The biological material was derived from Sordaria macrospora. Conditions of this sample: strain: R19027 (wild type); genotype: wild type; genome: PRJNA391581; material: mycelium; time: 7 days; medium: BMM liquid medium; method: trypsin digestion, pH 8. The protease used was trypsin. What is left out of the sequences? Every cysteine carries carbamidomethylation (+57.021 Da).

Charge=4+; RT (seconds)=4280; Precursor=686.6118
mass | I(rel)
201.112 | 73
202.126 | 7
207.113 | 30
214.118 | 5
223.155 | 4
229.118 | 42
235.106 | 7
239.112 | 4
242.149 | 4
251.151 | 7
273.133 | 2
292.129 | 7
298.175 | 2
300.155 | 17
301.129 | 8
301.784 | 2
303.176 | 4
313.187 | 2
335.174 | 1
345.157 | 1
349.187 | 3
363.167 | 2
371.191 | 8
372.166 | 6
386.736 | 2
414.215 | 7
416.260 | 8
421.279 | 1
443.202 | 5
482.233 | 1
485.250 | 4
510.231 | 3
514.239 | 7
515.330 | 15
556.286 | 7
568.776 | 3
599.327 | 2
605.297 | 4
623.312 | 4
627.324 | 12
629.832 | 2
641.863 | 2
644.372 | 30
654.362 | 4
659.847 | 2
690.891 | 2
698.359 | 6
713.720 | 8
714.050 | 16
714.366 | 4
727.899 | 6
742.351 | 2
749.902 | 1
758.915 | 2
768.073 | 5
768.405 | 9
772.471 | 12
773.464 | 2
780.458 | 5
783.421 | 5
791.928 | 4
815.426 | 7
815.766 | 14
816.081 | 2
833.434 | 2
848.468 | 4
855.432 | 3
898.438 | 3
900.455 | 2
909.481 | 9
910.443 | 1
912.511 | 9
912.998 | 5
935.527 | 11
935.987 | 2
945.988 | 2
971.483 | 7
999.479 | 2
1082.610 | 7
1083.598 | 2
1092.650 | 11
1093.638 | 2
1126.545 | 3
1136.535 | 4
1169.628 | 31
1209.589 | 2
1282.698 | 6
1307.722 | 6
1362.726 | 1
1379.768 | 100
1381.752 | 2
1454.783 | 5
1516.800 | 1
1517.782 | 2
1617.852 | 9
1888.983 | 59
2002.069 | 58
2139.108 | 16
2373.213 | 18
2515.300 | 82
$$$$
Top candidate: DLAAAYHLAAETHPLSFYKEVLQR (prob. 0.99)
Molecular formula: C126H191N33O36
Monoisotopic mass: 2742.4129 Da
Mass error: +1.9 ppm
Bonds covered: 20 of 23
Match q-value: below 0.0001
Protein match: PWWP domain-containing protein (SMACR_04341, A0A8S9A1I4)
Location: 273-296
Residues whose order the peaks leave open: D1-L2, A10-E11, Q23-R24
Assignments: 303.176 y2; 416.260 y3; 515.330 y4; 644.372 y5; 772.471 y6; 386.736 y6^2+; 935.527 y7; 1082.610 y8; 1169.628 y9; 1282.698 y10; 641.863 y10^2+; 1379.768 y11; 1516.800 y12; 758.915 y12^2+; 1617.852 y13; 909.481 y15^2+; 1888.983 y16; 2002.069 y17; 2139.108 y18; 713.720 y18^3+; 768.073 y19^3+; 2373.213 y20; 815.426 y21^3+; 2515.300 y22; 229.118 b2; 300.155 b3; 371.191 b4; 605.297 b6; 742.351 b7; 855.432 b8; 1126.545 b11; 1362.726 y11-NH3; 749.902 y12-H2O^2+; 935.987 y16-H2O^2+; 1209.589 b12-H2O; 207.113 int(AY-CO); 214.118 int(AAA); 223.155 int(HL-CO); 235.106 int(AY); 239.112 int(TH); 242.149 int(LQ); 251.151 int(HL); 273.133 int(YH-CO); 298.175 int(PLS); 301.129 int(YH); 372.166 int(AYH); 414.215 int(YHL); 443.202 int(AAYH); 485.250 int(AYHL); 714.050 y18^3+ isotope; 768.405 y19^3+ isotope; 815.766 y21^3+ isotope